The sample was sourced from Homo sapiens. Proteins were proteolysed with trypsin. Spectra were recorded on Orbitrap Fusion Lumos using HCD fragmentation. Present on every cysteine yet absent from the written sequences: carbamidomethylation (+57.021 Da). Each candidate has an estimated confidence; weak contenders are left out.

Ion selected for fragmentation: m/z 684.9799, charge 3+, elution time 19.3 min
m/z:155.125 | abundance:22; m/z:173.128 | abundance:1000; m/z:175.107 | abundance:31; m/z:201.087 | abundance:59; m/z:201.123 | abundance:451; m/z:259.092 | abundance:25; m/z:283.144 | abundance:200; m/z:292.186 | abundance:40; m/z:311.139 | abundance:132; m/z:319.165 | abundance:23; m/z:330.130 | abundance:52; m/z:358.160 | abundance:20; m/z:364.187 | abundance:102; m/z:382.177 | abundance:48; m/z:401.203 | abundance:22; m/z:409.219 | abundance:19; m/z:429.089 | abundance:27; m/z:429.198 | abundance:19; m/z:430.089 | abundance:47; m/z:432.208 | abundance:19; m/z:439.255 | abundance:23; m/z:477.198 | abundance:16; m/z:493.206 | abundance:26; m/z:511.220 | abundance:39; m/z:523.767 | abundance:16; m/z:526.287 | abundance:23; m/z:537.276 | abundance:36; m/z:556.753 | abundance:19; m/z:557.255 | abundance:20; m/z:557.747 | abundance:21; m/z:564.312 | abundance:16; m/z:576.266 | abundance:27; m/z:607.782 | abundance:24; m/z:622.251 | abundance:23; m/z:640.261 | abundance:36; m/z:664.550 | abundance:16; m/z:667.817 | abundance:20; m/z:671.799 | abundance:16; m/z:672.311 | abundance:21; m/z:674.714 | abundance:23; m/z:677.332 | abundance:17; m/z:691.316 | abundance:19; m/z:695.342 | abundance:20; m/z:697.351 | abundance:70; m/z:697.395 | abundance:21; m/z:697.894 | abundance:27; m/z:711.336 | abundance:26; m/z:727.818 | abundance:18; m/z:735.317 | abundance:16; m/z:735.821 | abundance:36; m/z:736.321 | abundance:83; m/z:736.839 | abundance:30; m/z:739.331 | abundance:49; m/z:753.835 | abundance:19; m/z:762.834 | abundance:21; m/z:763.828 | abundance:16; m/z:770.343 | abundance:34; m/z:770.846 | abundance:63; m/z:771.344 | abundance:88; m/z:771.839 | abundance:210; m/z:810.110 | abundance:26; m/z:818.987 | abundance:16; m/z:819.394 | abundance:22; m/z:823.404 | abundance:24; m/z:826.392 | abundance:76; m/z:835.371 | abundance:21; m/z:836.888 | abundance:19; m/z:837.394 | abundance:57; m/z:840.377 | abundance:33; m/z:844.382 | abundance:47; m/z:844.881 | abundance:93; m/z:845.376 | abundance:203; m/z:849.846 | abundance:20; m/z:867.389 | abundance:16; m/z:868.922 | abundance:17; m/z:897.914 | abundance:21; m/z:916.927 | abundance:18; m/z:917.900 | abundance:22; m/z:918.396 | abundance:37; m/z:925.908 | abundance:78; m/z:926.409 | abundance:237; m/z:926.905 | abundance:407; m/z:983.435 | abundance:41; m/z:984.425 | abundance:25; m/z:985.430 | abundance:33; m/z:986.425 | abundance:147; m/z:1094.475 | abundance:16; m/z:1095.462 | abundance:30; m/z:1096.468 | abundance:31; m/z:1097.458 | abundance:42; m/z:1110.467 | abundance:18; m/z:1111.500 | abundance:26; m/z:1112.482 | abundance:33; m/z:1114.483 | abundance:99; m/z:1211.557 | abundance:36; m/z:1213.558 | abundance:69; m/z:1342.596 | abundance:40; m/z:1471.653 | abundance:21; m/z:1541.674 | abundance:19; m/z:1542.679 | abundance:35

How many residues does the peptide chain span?
Number of residues: 17.

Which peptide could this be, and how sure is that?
{"TVYFAEEVQCEGNSFHK[Label:13C(6)15N(2)]": "99%"}

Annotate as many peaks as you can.
y1+ = 155.125 | y2+ = 292.186 | y3+ = 439.255 | y4+ = 526.287 | y6+ = 697.351 | y7+ = 826.392 | y8+ = 986.425 | y9+ = 1114.483 | y9++ = 557.747 | y10+ = 1213.558 | y11+ = 1342.596 | y11++ = 671.799 | y12++ = 736.321 | y13+ = 1542.679 | y13++ = 771.839 | y14++ = 845.376 | y15++ = 926.905 | b2+ = 201.123 | b3+ = 364.187 | b6+ = 711.336 | b7+ = 840.377 | y9-H2O+ = 1096.468 | y9-NH3+ = 1097.458 | y13-H2O++ = 762.834 | y15-H2O++ = 917.900 | y15-NH3++ = 918.396 | a2+ = 173.128 | int AE = 201.087 | int EE = 259.092 | int YF-CO = 283.144 | int YF = 311.139 | int AEE = 330.130 | int EEV = 358.160 | int YFA = 382.177 | int AEEV = 429.198 | int FAEE = 477.198 | int YFAE = 511.220

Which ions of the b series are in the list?
b2, b3, b6 and b7.

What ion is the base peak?
For m/z 173.128, the assignment is a2+: the first 2 residues (TV), charge 1+, minus CO.

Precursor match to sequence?
The expected m/z is 684.9786, making the error +2.0 ppm.